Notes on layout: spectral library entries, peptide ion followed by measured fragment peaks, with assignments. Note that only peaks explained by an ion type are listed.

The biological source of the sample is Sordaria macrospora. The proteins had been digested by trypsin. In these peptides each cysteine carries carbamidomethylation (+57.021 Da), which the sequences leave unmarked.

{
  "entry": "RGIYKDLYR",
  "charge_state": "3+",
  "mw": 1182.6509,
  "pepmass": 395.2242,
  "moz": [84.081,112.087,136.075,157.109,158.093,175.119,197.103,214.129,299.218,321.156,327.213,338.181,451.265,462.282,490.277,548.278,549.267,566.294,601.344,618.371,694.386,715.391,733.398],
  "intensity": [34.7,6.2,40.6,4.9,4.6,33.9,1.9,2.7,22.9,9.0,34.5,25.3,46.8,54.4,40.1,6.0,1.9,100.0,1.6,7.4,15.1,9.5,16.2],
  "annotation": ["Imm-K-NH3","Imm-R-NH3","Imm-Y","y1-H2O","y1-NH3","y1","b2-NH3","b2","a3","y2-NH3","b3","y2","y3","a4","b4","y4-H2O","y4-NH3","y4","b5-NH3","b5","y5","b6-H2O","b6"]
}
ID confidence: 0.99

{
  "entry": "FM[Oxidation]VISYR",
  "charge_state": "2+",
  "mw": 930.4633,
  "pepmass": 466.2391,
  "moz": [72.081,86.097,120.081,136.076,175.119,183.113,185.165,201.123,213.160,219.115,223.108,231.113,247.111,251.103,295.110,321.155,330.181,338.182,394.179,408.188,425.215,434.239,520.287,521.274,538.297,619.353,620.342,637.366,720.405,767.374,784.401],
  "intensity": [7.4,20.7,70.6,12.3,14.5,1.4,4.3,3.5,1.7,4.8,3.2,20.8,2.1,3.1,38.6,4.7,3.4,4.4,7.3,7.1,26.5,20.0,1.4,1.6,52.5,2.0,2.2,100.0,14.6,1.8,6.6],
  "annotation": ["Imm-V","Imm-L/I","Imm-F","Imm-Y","y1","int IS-H2O","int VI-CO","int IS","int VI","int M[Oxidation]V-CO","int SY-CO","b2-CH4SO","int M[Oxidation]V","int SY","b2","y2-NH3","b3-CH4SO","y2","b3","y3-NH3","y3","precursor-CH4SO^2","y4-H2O","y4-NH3","y4","y5-H2O","y5-NH3","y5","y6-CH4SO","y6-NH3","y6"]
}
ID confidence: 0.99

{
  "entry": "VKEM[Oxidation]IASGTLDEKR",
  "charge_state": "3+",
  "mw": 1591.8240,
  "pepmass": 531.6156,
  "moz": [131.081,145.061,157.133,159.076,175.119,185.128,207.626,211.144,216.631,228.171,229.118,233.132,259.075,261.126,274.145,277.085,303.214,330.688,357.212,372.159,390.169,409.720,414.246,432.256,453.236,461.207,498.588,504.248,518.264,525.611,529.272,545.292,547.284,586.815,617.333,618.818,660.369,674.337,688.372,715.385,743.406,747.391,757.393,761.418,768.425,775.404,800.419,818.437,832.421,887.462,888.443,905.465,915.456,933.473,958.496,976.507,1071.570,1089.589,1301.671,1365.655],
  "intensity": [4.3,2.2,7.8,3.7,25.8,4.5,9.2,2.1,4.3,18.0,2.0,7.1,13.5,1.7,6.3,19.9,38.4,12.0,4.2,12.0,6.9,5.0,3.9,34.3,5.7,3.0,4.6,8.6,3.8,4.4,5.2,1.4,100.0,1.7,16.2,1.8,58.9,9.5,7.6,2.0,1.6,5.5,1.4,22.0,1.9,3.1,7.1,47.5,10.2,15.3,5.1,82.4,11.8,13.4,10.6,51.6,1.4,16.9,11.5,15.7],
  "annotation": ["int AS-CO","int SG","int IA-CO","int AS","y1","int IA","y3-H2O^2","b2-NH3","y3^2","b2","int LD","int M[Oxidation]I-CO","int EM[Oxidation]-H2O","int M[Oxidation]I","y4^2","int EM[Oxidation]","y2","y5^2","b3","int EM[Oxidation]I-H2O","int EM[Oxidation]I","y7^2","y3-H2O","y3","y8^2","int EM[Oxidation]IA","y13^3","b4","int KEM[Oxidation]I","precursor-H2O^3","y4-H2O","y10^2","y4","y11-CH4SO^2","b5","y11^2","y5","y12-H2O^2","b6","y13-CH4SO^2","y6-H2O","y13^2","b7-H2O","y6","b8-CH4SO","b7","y7-H2O","y7","b8","y8-H2O","y8-NH3","y8","b9-H2O","b9","y9-H2O","y9","y10-H2O","y10","y12-CH4SO","y12"]
}
ID confidence: 0.99

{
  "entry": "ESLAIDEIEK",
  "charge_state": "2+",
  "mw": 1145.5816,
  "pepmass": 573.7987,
  "moz": [84.045,84.081,86.097,102.055,129.102,130.087,147.113,157.133,173.129,185.128,189.087,199.071,201.124,215.138,217.082,229.118,243.133,245.076,258.145,272.162,276.155,300.155,312.155,330.166,358.160,373.207,383.192,389.238,401.204,429.197,471.244,487.202,496.273,500.271,514.287,518.282,633.312,746.393,817.432,930.523,1017.536],
  "intensity": [3.4,4.4,100.0,7.3,9.1,4.3,10.1,15.3,6.5,9.8,10.3,21.4,5.1,1.3,15.7,4.9,3.9,10.7,12.2,1.8,16.2,3.2,50.2,8.5,18.1,1.8,25.7,12.2,4.6,11.9,2.1,5.9,1.4,5.9,3.6,16.8,69.4,75.2,71.0,11.9,2.4],
  "annotation": ["Imm-E-H2O","Imm-K-NH3","Imm-L/I","a1","y1-H2O","y1-NH3","y1","int LA-CO","int SL-CO","int LA","a2","b2-H2O","int SL","int EI-CO","b2","int ID","int EI","int DE","y2-H2O","int SLA","y2","int AID","b3-H2O","b3","int IDE","a4","b4-H2O","y3","b4","int AIDE","int IDEI","int DEIE","b5-H2O","y4-H2O","b5","y4","y5","y6","y7","y8","y9"]
}
ID confidence: 0.99

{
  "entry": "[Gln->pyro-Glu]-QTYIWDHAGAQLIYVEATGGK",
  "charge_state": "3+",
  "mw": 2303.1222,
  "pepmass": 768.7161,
  "moz": [159.092,186.123,204.134,209.104,229.118,235.144,249.160,253.093,261.156,263.140,277.154,337.159,358.140,362.204,376.152,392.183,415.228,433.240,439.171,461.238,489.235,544.272,562.284,643.335,661.352,675.313,806.399,824.415,927.401,937.501,998.440,1050.585,1055.462,1098.505,1126.495,1226.567,1254.548,1350.624,1367.640],
  "intensity": [2.9,1.0,5.1,1.8,1.3,6.5,7.1,3.8,11.2,3.8,3.4,1.1,3.5,16.4,3.7,2.5,1.2,17.9,1.8,18.0,13.3,4.6,30.5,1.9,42.4,8.0,4.0,100.0,10.1,32.2,12.6,14.9,16.5,2.1,17.2,2.5,91.8,3.7,30.4],
  "annotation": ["Imm-W","y2-H2O","y2","int HA","int VE","int YV-CO","int YI-CO","int DH","y3","int YV","int YI","int HAGA","b3-H2O","y4","b3","int YVE","y5-H2O","y5","int WDH","a4","b4","y6-H2O","y6","y7-H2O","y7","b5","y8-H2O","y8","b7","y9","b8","y10","b9","a10","b10","a11","b11","b12-NH3","b12"]
}
ID confidence: 0.99

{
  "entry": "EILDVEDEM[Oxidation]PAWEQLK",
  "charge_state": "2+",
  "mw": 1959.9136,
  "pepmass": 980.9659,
  "moz": [147.113,159.091,201.123,215.139,225.124,227.174,229.118,243.134,260.197,277.086,328.185,338.206,342.204,344.145,356.219,370.243,371.230,388.254,392.115,453.233,457.230,471.244,484.216,499.288,517.297,542.318,552.301,570.313,612.282,681.350,703.382,725.359,871.469,954.500,1018.494,1147.556,1198.572,1262.563,1373.606,1374.585,1391.609,1392.613,1490.664,1605.706],
  "intensity": [12.4,2.8,5.5,58.4,4.5,2.2,28.0,44.1,9.8,3.8,6.7,14.9,3.3,11.0,2.8,3.6,5.1,8.8,2.2,33.8,16.3,31.7,3.6,3.9,29.2,3.7,4.9,4.8,5.4,2.6,30.4,4.6,100.0,6.1,15.0,4.9,8.7,13.5,4.3,10.6,26.2,27.9,5.8,4.7],
  "annotation": ["y1","Imm-W","int LD-CO","a2","b2-H2O","int IL","int LD","b2","y2","int EM[Oxidation]","int LDV","b3-H2O","int ILD","int DVE","b3","y3-H2O","y3-NH3","y3","int DEM[Oxidation]","b4-H2O","int LDVE","b4","int PAWE","y4-H2O","y4","a5","b5-H2O","b5","int PAWEQ","b6-H2O","y5","int PAWEQL","y7","y8-CH4SO","y8","y9","y10-CH4SO","y10","y11-H2O","y11-NH3","y11","y11 isotope","y12","y13"]
}
ID confidence: 0.99